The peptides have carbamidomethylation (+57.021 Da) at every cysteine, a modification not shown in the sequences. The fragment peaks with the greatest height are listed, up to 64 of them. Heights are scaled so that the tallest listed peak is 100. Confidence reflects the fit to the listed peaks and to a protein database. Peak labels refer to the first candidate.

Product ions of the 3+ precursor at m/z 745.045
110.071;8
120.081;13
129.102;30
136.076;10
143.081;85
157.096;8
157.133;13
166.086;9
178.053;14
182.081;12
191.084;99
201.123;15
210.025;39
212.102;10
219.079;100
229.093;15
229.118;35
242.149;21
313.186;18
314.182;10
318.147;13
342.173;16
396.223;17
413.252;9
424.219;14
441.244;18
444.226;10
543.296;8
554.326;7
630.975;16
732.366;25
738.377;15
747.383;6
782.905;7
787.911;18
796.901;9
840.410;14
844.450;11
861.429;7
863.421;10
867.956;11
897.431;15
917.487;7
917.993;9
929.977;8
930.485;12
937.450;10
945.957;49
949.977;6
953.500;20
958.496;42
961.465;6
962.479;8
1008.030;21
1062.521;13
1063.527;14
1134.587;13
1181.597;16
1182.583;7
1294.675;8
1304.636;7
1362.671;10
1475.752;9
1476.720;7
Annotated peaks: y1 182.08, y10 1134.59, y12 1362.67, y13 1475.75, y13++ 738.38, y14++ 787.91, y15++ 844.45, y17++ 929.98, y18++ 958.50, y19++ 1008.03, b2 219.08, b3 318.15, y18-NH3++ 949.98, b19-NH3++ 961.47, a2 191.08, internal GGN 229.09, internal VINN 441.24, immonium Y 136.08, y17++ iso1 930.49
ID: SMVGGNLVINNPDKQKDAGIY
Reliability: strong
PTMs: none | Elemental formula: C96H157N27O32S | Order not fixed by the main ion series: S1-M2, G5-N6, P12-I20
Further peaks fit a co-eluting peptide: AIGALTTQPESPRF/2 at m/z 744.39, with y1 166.09, b3 242.15, b4 313.19, y6 732.37, y9 1062.52

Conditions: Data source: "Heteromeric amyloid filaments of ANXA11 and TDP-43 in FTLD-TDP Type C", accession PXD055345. The sample was taken from Homo sapiens. Experimental condition: material: prefrontal cortex, sarkosyl-insoluble filament extract; clinical group: FTLD-TDP type C; extract: sarkosyl-insoluble, chymotrypsin digest; fraction: 4. Digestion enzyme: chymotrypsin. Fragment spectra were generated by HCD and measured on Q Exactive Plus.